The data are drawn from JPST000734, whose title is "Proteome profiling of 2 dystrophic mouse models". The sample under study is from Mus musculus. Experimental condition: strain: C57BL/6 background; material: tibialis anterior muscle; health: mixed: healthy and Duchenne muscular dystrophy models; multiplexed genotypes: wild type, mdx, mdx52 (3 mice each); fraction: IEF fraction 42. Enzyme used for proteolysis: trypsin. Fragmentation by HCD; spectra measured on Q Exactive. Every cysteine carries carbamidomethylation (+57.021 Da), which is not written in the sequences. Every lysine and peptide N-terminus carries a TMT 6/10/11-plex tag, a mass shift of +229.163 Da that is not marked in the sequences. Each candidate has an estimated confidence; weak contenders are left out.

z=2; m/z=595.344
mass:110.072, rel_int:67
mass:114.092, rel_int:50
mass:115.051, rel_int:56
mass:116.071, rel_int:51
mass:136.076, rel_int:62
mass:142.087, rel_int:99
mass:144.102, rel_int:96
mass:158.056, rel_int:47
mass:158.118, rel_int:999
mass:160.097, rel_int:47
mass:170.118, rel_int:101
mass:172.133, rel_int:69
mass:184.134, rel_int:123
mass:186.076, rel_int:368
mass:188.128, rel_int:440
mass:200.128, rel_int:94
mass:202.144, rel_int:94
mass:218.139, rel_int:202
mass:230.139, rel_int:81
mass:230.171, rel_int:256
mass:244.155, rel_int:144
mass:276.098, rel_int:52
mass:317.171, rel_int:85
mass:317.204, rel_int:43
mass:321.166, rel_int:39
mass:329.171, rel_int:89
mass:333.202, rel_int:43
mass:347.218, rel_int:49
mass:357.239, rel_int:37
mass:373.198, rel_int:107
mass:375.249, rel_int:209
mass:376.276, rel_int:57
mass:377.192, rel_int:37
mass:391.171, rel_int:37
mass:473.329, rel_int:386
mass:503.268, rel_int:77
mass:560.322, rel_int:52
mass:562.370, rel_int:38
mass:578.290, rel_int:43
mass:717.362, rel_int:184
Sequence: SGEVDPK - very likely, 90%
Molecular formula: C46[13C]8H90N10[15N]2O17; Calculated monoisotopic mass: 1188.6756 Da; Matched intensity: 19%; Measured neutral mass: 1188.673 Da; Order not shown by the fragments: G2-E3, V4-D5
Ions assigned: 230.17: cleaved tag, 317.20: b1, 376.28: y1, 473.33: y2, 503.27: b3, 717.36: b5